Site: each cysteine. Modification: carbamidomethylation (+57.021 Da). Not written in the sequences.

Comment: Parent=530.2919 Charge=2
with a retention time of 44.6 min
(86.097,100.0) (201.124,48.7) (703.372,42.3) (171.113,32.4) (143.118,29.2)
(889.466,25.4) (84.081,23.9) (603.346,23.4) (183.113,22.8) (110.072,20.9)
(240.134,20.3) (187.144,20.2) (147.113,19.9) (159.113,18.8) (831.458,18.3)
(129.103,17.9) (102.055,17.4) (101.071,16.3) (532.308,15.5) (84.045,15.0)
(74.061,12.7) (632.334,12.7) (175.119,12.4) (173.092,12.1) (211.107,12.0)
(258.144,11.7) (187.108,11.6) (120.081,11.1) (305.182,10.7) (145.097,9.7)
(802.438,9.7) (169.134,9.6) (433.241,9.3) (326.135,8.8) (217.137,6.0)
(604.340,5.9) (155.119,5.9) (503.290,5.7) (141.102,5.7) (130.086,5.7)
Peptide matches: {"VASVAELQSR": 0.99}
Modifications: none
Elemental formula: C44H78N14O16
Calculated mass: 1058.5720 Da
Precursor mass error: -2.6 ppm
Explained intensity: 52%
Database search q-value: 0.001
Protein match: Trafficking protein particle complex subunit 5 (TRAPPC5, A0A674HIE0)
Position in protein: 44-53
Species: Taeniopygia guttata
Annotation: 84.045 (immonium E-18); 86.097 (immonium L/I); 101.071 (immonium Q); 102.055 (immonium E); 143.118 (a2); 159.113 (int. SV-28); 171.113 (b2); 175.119 (y1); 187.108 (int. SV); 240.134 (b3-18); 258.144 (b3); 503.290 (y4); 632.334 (y5); 703.372 (y6); 802.438 (y7); 889.466 (y8)

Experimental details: The sample comes from Taeniopygia guttata. Recorded for this sample: run type: fraction series; extract: RIPA buffer protein extract, SDS-PAGE in-gel tryptic digest. Digestion of the proteins employed trypsin. Measured on Q Exactive (HCD).